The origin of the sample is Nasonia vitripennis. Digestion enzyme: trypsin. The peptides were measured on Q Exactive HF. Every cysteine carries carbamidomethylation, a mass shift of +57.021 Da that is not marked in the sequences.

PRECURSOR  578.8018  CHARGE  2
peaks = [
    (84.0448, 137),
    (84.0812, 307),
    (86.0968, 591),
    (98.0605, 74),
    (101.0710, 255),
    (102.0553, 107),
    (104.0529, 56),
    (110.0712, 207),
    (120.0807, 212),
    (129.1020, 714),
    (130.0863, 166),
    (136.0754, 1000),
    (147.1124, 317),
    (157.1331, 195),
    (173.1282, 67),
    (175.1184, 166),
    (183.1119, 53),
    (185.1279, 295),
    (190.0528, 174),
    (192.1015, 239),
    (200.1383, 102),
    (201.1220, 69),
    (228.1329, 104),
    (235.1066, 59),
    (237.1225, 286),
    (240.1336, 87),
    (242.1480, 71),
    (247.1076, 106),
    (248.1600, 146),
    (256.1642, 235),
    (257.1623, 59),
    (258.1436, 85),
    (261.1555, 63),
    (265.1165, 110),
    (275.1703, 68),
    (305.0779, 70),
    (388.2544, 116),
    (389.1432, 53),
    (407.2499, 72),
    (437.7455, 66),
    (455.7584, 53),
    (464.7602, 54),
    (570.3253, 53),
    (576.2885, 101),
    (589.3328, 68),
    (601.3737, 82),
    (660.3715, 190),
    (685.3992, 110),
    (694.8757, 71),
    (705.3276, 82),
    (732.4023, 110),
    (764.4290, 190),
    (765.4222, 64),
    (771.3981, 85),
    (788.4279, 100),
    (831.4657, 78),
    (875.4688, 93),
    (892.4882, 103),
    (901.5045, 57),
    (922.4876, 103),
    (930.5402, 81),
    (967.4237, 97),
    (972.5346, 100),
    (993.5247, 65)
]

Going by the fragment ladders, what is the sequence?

The neutral mass of the precursor (m/z 578.8018, 2+) is 1155.589 Da.

y ions read from the C-terminal end; the starting point is water plus a proton (19.018):
y1 147.1124: +128.0946 = K
y2 275.1703: +128.0579 = Q
y3 388.2544: +113.0841 = L/I
y? 764.4290: +376.1746 = an open gap
y? 892.4882: +128.0592 = Q
y? 993.5247: +101.0365 = T
Gap between the last y ion and the whole peptide (MH+): 163.07 = Y

From these steps alone: YTQ[376.1746 Da]LQK. Mass does not tell L from I, so L stands for either.

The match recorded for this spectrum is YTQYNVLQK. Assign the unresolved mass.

YNV accounts for the 376.1746 gap (calc. 376.175).
Whole peptide: calculated 1155.592 Da, measured 1155.589.

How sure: 0.99
Peak annotations: 84.0448 is immonium Q-NH3, 84.0812 is immonium K-NH3, 86.0968 is immonium L/I, 101.0710 is immonium Q, 129.1020 is y1-H2O+, 130.0863 is y1-NH3+, 136.0754 is immonium Y, 147.1124 is y1+, 237.1225 is a2+, 247.1076 is b2-H2O+, 257.1623 is y2-H2O+, 258.1436 is y2-NH3+, 265.1165 is b2+, 275.1703 is y2+, 388.2544 is y3+, 764.4290 is y6+, 875.4688 is y7-NH3+, 892.4882 is y7+, 993.5247 is y8+